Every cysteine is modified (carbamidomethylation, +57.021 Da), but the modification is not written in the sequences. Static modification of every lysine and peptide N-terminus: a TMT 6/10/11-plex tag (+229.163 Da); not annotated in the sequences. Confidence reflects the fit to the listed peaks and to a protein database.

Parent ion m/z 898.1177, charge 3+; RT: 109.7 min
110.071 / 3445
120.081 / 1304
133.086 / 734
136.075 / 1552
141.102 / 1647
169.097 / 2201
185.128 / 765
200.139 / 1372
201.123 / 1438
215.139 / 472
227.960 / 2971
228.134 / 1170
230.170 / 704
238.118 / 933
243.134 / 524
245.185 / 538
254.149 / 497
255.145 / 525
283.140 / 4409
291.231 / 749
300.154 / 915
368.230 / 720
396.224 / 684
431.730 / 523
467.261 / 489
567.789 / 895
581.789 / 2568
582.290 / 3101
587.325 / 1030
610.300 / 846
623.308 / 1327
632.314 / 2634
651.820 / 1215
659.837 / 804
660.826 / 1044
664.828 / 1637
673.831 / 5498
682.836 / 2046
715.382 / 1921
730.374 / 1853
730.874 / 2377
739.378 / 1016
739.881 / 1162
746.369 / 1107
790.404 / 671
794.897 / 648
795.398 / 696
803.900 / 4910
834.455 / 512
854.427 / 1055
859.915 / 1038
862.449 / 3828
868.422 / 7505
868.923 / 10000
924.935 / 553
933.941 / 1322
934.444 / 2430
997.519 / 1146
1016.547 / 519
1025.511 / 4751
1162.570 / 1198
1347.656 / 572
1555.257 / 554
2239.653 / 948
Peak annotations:
245.19  y2
587.33  b3
715.38  b4
862.45  b5
1025.51  b6
1162.57  b7
581.79  b7(2+)
632.31  b8(2+)
682.84  b9(2+)
739.38  b10(2+)
803.90  b11(2+)
868.42  b12(2+)
933.94  b13(2+)
623.31  b8-H2O(2+)
673.83  b9-H2O(2+)
730.37  b10-H2O(2+)
794.90  b11-H2O(2+)
859.92  b12-NH3(2+)
924.94  b13-H2O(2+)
834.46  a5
997.52  a6
141.10  internal-PA-CO
169.10  internal-PA
185.13  internal-IA
200.14  internal-NI-CO
215.14  internal-TI
228.13  internal-NI
243.13  internal-IE
283.14  internal-PAN
300.15  internal-IAD
396.22  internal-PANI
467.26  internal-PANIA
582.29  internal-PANIAD
110.07  imm H
120.08  imm F
136.08  imm Y
230.17  cleaved tag
730.87  b10-H2O(2+) isotope
739.88  b10(2+) isotope
795.40  b11-H2O(2+) isotope
868.92  b12(2+) isotope
934.44  b13(2+) isotope
Proposed peptides: {"DIEQFYHTTIEEMPANIADLI": 0.99}
Chemical formula: C118[13C]4H187N26[15N]O39S
Bond coverage: 12 of 20
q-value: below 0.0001
Observed mass: 2691.331 Da

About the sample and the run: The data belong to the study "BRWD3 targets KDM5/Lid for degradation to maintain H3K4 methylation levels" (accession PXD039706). Species: Drosophila melanogaster. Sample conditions: material: embryos; time: 18-24 h after egg laying; extract: anti-HA immunoprecipitation; mixed conditions: BRWD3-HA IP and Oregon-R control IP, 3 replicates each. The proteins were cleaved with trypsin. Acquisition: HCD on Orbitrap Fusion.